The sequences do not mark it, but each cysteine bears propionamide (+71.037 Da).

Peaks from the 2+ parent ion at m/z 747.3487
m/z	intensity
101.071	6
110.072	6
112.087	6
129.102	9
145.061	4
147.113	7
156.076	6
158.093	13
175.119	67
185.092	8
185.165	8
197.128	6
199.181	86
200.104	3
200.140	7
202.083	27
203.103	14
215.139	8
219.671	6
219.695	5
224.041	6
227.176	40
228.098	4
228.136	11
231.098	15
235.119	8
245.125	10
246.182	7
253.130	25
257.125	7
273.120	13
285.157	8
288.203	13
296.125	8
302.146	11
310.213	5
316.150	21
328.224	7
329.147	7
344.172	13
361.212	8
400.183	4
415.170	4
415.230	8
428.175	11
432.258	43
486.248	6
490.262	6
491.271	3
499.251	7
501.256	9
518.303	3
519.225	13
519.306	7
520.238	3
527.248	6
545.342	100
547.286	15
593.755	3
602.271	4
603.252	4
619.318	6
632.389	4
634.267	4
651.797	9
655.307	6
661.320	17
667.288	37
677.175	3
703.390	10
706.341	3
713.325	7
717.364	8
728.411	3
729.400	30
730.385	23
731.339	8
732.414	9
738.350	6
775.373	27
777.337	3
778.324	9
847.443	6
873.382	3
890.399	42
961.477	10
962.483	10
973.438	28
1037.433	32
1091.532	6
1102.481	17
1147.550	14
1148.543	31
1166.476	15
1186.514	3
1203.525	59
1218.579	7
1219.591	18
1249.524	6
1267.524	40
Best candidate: IITEM[+15.9949]DNNDGSLR
Match confidence: confident
Modifications: oxidation on M5 | Error: +0.1 ppm | Intensity explained: 43% | Bond coverage: 9 of 12 | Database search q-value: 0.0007 | Measured neutral mass: 1492.683 Da | Specificity: one end was not made by the enzyme | Order taken from the database: G10-S11
Matched peaks:
199.181: a2
175.119: y1
1203.525: y11-CH4SO
432.258: y4
890.399: y8
227.176: b2
1267.524: y11
1037.433: y9
973.438: y9-CH4SO
775.373: y7
1102.481: y10-CH4SO
547.286: y5
1166.476: y10
288.203: y2
519.225: y9^2
158.093: y1-NH3
415.230: y4-NH3
328.224: b3
738.350: p-H2O^2
1249.524: y11-H2O
112.087: imm. R-NH3
310.213: b3-H2O
602.271: y11-CH4SO^2
634.267: y11^2

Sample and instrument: The peptides result from digestion with trypsin. What were the spectra measured on? Q Exactive.